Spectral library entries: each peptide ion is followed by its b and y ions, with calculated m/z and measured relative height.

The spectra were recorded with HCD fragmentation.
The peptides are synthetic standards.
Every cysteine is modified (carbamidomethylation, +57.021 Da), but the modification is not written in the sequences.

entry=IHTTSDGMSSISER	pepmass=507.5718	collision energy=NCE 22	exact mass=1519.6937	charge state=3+
(391.194, 100%) = y3,(678.342, 97%) = y6,(712.326, 83%) = b7,(591.310, 72%) = y5,(843.367, 59%) = b8,(504.278, 58%) = y4,(339.674, 51%) = y6^2,(465.703, 15%) = b9^2,
(422.187, 13%) = b8^2,(1017.431, 11%) = b10,(930.399, 10%) = b9,(304.162, 9%) = y2,(655.305, 9%) = b6,(296.158, 8%) = y5^2,(251.150, 7%) = b2,(252.642, 7%) = y4^2,
(405.195, 6%) = y7^2,(356.667, 4%) = b7^2,(509.219, 4%) = b10^2,(809.382, 3%) = y7,(175.119, 3%) = y1
$$$$

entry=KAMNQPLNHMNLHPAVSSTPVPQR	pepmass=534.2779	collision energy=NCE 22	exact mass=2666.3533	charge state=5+
(400.230, 100%) = y3,(691.344, 29%) = b19^3,(298.679, 18%) = y5^2,(596.352, 15%) = y5,(200.619, 13%) = y3^2,(657.661, 8%) = b18^3,(628.988, 7%) = y17^3,(628.650, 6%) = b17^3,
(599.640, 6%) = b16^3,(765.377, 4%) = b13^2,(499.299, 4%) = y4,(175.119, 2%) = y1,(566.617, 2%) = b15^3,(303.178, 1%) = y2,(640.305, 1%) = b11^2,(573.281, 1%) = b5,
(985.988, 1%) = b18^2,(510.587, 1%) = b13^3,(349.203, 1%) = y6^2,(200.139, 1%) = b2
$$$$

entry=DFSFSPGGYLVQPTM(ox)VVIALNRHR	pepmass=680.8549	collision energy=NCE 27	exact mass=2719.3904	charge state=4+
(711.904, 100%) = y12^2,(775.933, 50%) = y13^2,(825.467, 40%) = y14^2,(713.061, 39%) = y19^3,(263.103, 18%) = b2,(882.009, 17%) = y15^2,(742.072, 17%) = y20^3,(474.938, 12%) = y12^3,
(958.394, 11%) = b9,(350.135, 11%) = b3,(1069.089, 9%) = y19^2,(1071.478, 8%) = b10,(663.377, 6%) = y11^2,(175.119, 6%) = y1
$$$$

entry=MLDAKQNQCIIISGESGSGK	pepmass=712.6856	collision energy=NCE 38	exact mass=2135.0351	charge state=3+
(708.316, 100%) = y8,(821.400, 76%) = y9,(435.220, 57%) = y5,(934.484, 46%) = y10,(621.284, 38%) = y7,(245.132, 33%) = b2,(348.188, 31%) = y4,(204.134, 26%) = y2,
(291.166, 24%) = y3,(147.113, 23%) = y1,(360.159, 20%) = b3,(929.451, 16%) = b8,(687.349, 12%) = b6,(801.392, 12%) = b7,(545.244, 6%) = b9^2,(564.262, 6%) = y6,
(1047.568, 6%) = y11,(559.291, 5%) = b5,(1089.482, 5%) = b9,(465.229, 5%) = b8^2,(431.196, 5%) = b4,(1202.566, 4%) = b10
$$$$

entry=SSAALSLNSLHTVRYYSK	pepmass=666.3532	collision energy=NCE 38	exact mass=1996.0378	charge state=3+
(246.108, 100%) = b3,(1053.548, 81%) = y8,(784.415, 77%) = y13^2,(916.489, 76%) = y7,(147.113, 66%) = y1,(175.071, 55%) = b2,(317.146, 52%) = b4,(684.357, 36%) = y11^2,
(234.145, 32%) = y2,(840.957, 31%) = y14^2,(876.476, 29%) = y15^2,(1253.664, 28%) = y10,(716.373, 28%) = y5,(527.277, 26%) = y8^2,(1367.707, 25%) = y11,(815.441, 25%) = y6,
(1166.632, 23%) = y9,(740.899, 20%) = y12^2,(199.108, 17%) = y3^2,(397.208, 14%) = y3,(560.271, 14%) = y4,(430.230, 12%) = b5,(627.336, 12%) = y10^2,(744.389, 11%) = b8
$$$$

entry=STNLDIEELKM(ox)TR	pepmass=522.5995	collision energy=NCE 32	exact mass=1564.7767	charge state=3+
(575.792, 100%) = y9^2,(689.356, 89%) = y11^2,(632.334, 70%) = y10^2,(518.279, 61%) = y8^2,(189.087, 48%) = b2,(922.466, 39%) = y7,(793.424, 30%) = y6,(461.737, 28%) = y7^2,
(551.297, 27%) = y4,(664.381, 23%) = y5,(423.202, 21%) = y3,(1150.577, 20%) = y9,(1035.550, 14%) = y8,(332.694, 11%) = y5^2,(303.130, 11%) = b3,(276.167, 8%) = y2,
(175.119, 8%) = y1,(739.880, 8%) = y12^2,(397.215, 7%) = y6^2,(416.214, 2%) = b4,(572.298, 2%) = b10^2,(531.241, 1%) = b5,(1263.661, 1%) = y10
$$$$

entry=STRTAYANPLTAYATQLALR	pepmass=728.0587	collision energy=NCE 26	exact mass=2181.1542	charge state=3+
(865.416, 100%) = b8,(772.468, 56%) = y7,(481.738, 54%) = b9^2,(1107.616, 52%) = y10,(701.430, 50%) = y6,(935.531, 49%) = y8,(1006.568, 34%) = y9,(588.804, 31%) = b11^2,
(433.212, 29%) = b8^2,(288.203, 21%) = y2,(175.119, 20%) = y1,(359.240, 17%) = y3,(472.324, 15%) = y4,(538.280, 14%) = b10^2,(600.383, 14%) = y5,(751.373, 13%) = b7,
(659.380, 12%) = y12^2,(680.336, 11%) = b6,(624.323, 10%) = b12^2,(1075.553, 8%) = b10,(705.854, 7%) = b13^2,(1247.638, 6%) = b12,(912.468, 5%) = b17^2,(791.897, 5%) = b15^2,
(1176.601, 5%) = b11,(517.273, 4%) = b5,(468.269, 4%) = y8^2,(376.190, 3%) = b7^2
$$$$

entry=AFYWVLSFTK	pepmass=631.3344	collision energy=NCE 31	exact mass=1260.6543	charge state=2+
(694.413, 100%) = y6,(880.493, 95%) = y7,(595.345, 77%) = y5,(219.113, 75%) = b2,(1043.556, 67%) = y8,(482.261, 54%) = y4,(395.229, 24%) = y3,(382.176, 23%) = b3,
(248.160, 20%) = y2,(147.113, 14%) = y1,(568.255, 10%) = b4
$$$$

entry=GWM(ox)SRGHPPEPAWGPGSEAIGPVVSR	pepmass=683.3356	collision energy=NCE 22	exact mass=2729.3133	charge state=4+
(614.362, 100%) = y6,(557.341, 57%) = y5,(1002.445, 44%) = b19^2,(727.446, 31%) = y7,(781.852, 28%) = b14^2,(668.632, 27%) = b19^3,(279.174, 23%) = y5^2,(753.341, 19%) = b13^2,
(966.926, 18%) = b18^2,(644.953, 15%) = b18^3,(307.685, 13%) = y6^2,(858.889, 12%) = b16^2,(798.483, 11%) = y8,(660.301, 9%) = b12^2,(364.227, 9%) = y7^2,(725.334, 8%) = b21^3,
(601.939, 8%) = b17^3,(1087.497, 7%) = b21^2,(1058.987, 7%) = b20^2,(572.928, 6%) = b16^3,(902.405, 6%) = b17^2,(361.219, 5%) = y3,(584.820, 5%) = y12^2,(706.327, 4%) = b20^3,
(262.151, 3%) = y2,(576.256, 3%) = b10^2,(460.288, 3%) = y4,(399.745, 3%) = y8^2,(828.357, 2%) = b7,(927.526, 2%) = y9,(613.330, 2%) = y13^2,(175.119, 1%) = y1,
(521.570, 1%) = b14^3,(1071.579, 1%) = y11,(1014.558, 1%) = y10,(507.783, 1%) = y10^2,(829.745, 1%) = y24^3,(830.378, 1%) = b15^2,(464.267, 1%) = y9^2,(414.682, 1%) = b7^2
$$$$

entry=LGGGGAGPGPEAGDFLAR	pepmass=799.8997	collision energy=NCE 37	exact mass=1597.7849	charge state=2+
(175.119, 100%) = y1,(1129.564, 56%) = y11,(506.309, 52%) = y4,(749.394, 52%) = y7,(228.134, 47%) = b3,(1032.511, 47%) = y10,(1186.585, 42%) = y12,(975.489, 39%) = y9,
(678.357, 34%) = y6,(342.177, 30%) = b5,(488.248, 25%) = y9^2,(171.113, 23%) = b2,(565.285, 15%) = y11^2,(878.437, 14%) = y8,(246.156, 10%) = y2
$$$$

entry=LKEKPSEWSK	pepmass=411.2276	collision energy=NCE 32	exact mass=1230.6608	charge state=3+
(733.352, 100%) = y6,(559.796, 36%) = y9^2,(234.145, 26%) = y2,(420.224, 25%) = y3,(147.113, 20%) = y1,(636.299, 19%) = y5,(861.446, 15%) = y7,(367.179, 15%) = y6^2,
(431.227, 9%) = y7^2,(990.489, 9%) = y8,(549.267, 9%) = y4,(242.186, 6%) = b2,(371.229, 6%) = b3,(495.748, 6%) = y8^2,(812.451, 3%) = b7,(499.324, 2%) = b4,
(543.285, 2%) = b9^2,(499.769, 1%) = b8^2,(406.729, 1%) = b7^2
$$$$

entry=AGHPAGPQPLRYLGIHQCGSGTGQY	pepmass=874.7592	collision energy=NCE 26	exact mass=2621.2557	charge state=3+
(266.125, 100%) = b3,(1179.076, 91%) = y22^2,(1130.550, 12%) = y21^2,(1095.031, 11%) = y20^2,(764.923, 11%) = b15^2,(833.452, 11%) = b16^2,(1094.432, 9%) = y10,(1066.521, 8%) = y19^2,
(679.870, 8%) = b13^2,(897.482, 7%) = b17^2,(1157.069, 7%) = b23^2,(182.081, 7%) = y1,(1221.098, 6%) = b24^2,(434.215, 6%) = b5,(829.315, 5%) = y8,(669.284, 5%) = y7,
(708.381, 5%) = b14^2,(491.236, 5%) = b6,(310.140, 5%) = y2,(957.373, 4%) = y9,(1128.558, 4%) = b22^2,(1006.008, 4%) = b19^2,(716.347, 4%) = b8,(977.497, 4%) = b18^2,
(1528.838, 3%) = b15,(367.161, 3%) = y3,(953.965, 2%) = y17^2,(363.178, 2%) = b4,(1049.524, 2%) = b20^2,(1078.034, 2%) = b21^2,(612.262, 2%) = y6,(848.897, 2%) = y15^2,
(541.796, 2%) = b11^2
$$$$